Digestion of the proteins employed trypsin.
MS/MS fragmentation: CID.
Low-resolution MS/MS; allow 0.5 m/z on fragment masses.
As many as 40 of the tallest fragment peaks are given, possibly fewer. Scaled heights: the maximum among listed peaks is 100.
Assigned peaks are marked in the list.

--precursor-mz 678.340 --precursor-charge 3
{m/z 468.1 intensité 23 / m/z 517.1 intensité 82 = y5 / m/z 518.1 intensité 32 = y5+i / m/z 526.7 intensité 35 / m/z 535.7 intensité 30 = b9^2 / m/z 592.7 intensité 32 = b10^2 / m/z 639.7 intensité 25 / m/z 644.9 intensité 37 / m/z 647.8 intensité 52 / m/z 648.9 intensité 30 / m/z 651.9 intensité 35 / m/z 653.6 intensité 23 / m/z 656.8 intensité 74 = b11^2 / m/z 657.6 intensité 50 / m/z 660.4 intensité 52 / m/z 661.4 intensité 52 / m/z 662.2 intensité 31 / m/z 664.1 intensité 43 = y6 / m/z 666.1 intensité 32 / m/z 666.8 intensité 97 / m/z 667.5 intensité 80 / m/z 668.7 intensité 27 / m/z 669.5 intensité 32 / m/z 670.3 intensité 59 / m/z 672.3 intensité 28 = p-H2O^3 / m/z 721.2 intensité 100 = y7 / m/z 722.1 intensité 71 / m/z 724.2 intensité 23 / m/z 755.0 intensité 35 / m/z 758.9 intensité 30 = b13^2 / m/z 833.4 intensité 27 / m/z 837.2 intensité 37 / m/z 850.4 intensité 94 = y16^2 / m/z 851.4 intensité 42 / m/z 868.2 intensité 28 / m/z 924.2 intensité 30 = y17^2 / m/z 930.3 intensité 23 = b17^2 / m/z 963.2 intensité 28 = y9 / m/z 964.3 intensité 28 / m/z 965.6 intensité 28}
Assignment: WM[+15.9949]TNVHSVVNQGFGATIR (confidence 99%)
Modified residues: oxidation on M2; Backbone bonds with an ion: 8 of 17; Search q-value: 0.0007; Neutral mass: 2031.998 Da